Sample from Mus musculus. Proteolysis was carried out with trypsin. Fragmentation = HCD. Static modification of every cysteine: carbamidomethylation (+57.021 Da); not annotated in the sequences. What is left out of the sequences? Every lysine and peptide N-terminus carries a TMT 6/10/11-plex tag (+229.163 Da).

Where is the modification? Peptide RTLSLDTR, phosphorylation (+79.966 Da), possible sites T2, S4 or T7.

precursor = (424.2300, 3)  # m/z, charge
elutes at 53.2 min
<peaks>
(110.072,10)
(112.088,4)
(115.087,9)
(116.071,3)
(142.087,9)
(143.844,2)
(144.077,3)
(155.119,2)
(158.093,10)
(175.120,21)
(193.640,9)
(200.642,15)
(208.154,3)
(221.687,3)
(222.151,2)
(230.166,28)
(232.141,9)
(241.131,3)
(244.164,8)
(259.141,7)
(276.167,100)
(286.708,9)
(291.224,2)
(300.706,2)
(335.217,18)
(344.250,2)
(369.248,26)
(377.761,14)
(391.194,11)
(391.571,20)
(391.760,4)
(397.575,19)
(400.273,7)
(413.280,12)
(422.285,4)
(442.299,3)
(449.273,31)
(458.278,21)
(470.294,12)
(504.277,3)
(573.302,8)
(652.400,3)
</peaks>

The site turns out to be S4: RTLS[+79.9663]LDTR. Compatible with b2++ at 244.164 and b3++ at 300.706: S4. Not compatible: T2. Judged by y2 at 276.167, y3 at 391.194 and y4 at 504.277, the fit is to S4 and not to T7.

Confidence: almost certain, 99%
What each peak is: 112.088 [imm(R-NH3)], 158.093 [y1-NH3], 175.120 [y1], 193.640 [b1++], 244.164 [b2++], 259.141 [y2-NH3], 276.167 [y2], 300.706 [b3++], 335.217 [b4-H3PO4++], 391.194 [y3], 391.571 [precursor-H3PO4+++], 391.760 [b5-H3PO4++], 449.273 [b6-H3PO4++], 470.294 [b2-NH3], 504.277 [y4], 573.302 [y5-H3PO4]